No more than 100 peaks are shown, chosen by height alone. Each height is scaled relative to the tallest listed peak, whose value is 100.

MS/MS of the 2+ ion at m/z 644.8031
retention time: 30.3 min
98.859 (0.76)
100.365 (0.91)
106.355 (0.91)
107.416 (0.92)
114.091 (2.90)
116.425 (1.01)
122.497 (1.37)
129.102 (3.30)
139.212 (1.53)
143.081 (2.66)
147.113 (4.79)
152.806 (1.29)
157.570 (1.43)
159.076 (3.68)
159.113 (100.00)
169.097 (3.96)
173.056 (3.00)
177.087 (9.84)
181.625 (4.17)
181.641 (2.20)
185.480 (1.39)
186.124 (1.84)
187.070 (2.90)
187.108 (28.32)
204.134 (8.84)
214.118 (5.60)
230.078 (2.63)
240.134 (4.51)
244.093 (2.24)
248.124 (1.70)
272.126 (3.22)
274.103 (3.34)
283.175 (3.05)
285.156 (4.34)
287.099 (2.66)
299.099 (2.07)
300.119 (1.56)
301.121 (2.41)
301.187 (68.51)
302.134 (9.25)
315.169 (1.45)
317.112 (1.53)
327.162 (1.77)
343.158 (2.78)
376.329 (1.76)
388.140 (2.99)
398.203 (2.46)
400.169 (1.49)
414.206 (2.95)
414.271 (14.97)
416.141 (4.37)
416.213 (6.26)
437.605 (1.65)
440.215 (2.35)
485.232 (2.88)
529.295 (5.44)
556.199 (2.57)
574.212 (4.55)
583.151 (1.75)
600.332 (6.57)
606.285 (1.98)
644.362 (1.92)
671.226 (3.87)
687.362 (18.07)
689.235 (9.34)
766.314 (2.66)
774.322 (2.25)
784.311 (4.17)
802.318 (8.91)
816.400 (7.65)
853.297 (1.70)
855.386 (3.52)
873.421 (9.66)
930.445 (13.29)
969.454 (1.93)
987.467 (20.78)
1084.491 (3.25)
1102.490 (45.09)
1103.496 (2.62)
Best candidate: SVDGGGESADLPGK
Assignment confidence: 0.99
Chemical formula: C52H85N15O23 | Theoretical neutral mass: 1287.5943 Da | From protein: Ras-related protein RABA1a (RABA1A, P28185) | Species: Arabidopsis thaliana | Measured neutral mass: 1287.592 Da | Order not shown by the fragments: S1-V2
Fragment annotation: 147.113 y1+ +K, 204.134 y2+ +G, 301.187 y3+ +P, 414.271 y4+ +L, 529.295 y5+ +D, 600.332 y6+ +A, 687.362 y7+ +S, 816.400 y8+ +E, 873.421 y9+ +G, 930.445 y10+ +G, 987.467 y11+ +G, 1102.490 y12+ +D, 187.108 b2+ +SV, 302.134 b3+ +D, 129.102 y1-H2O+, 186.124 y2-H2O+, 283.175 y3-H2O+, 969.454 y11-H2O+, 485.232 y11-H2O++, 1084.491 y12-H2O+, 169.097 b2-H2O+, 159.113 a2+, 159.076 internal SA, 173.056 internal DG, 187.070 internal GE, 230.078 internal DGG, 244.093 internal GGE, 274.103 internal GES, 287.099 internal DGGG, 1103.496 y12+ isotope
Probable co-eluting peptide: AAAAEAATSEPAASA, charge 2, m/z 644.80; its peaks: 143.081 b2+, 177.087 y2+, 214.118 b3+, 248.124 y3+, 285.156 b4+, 416.213 y5+

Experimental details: This one is from Arabidopsis thaliana. The sample: genotype: DCS1 overexpression (YFP tag); treatment: immunoprecipitation bait DCS1 (YFP tag). The digestion used trypsin. The fragmentation method was HCD, and the measurements were made on Orbitrap Fusion.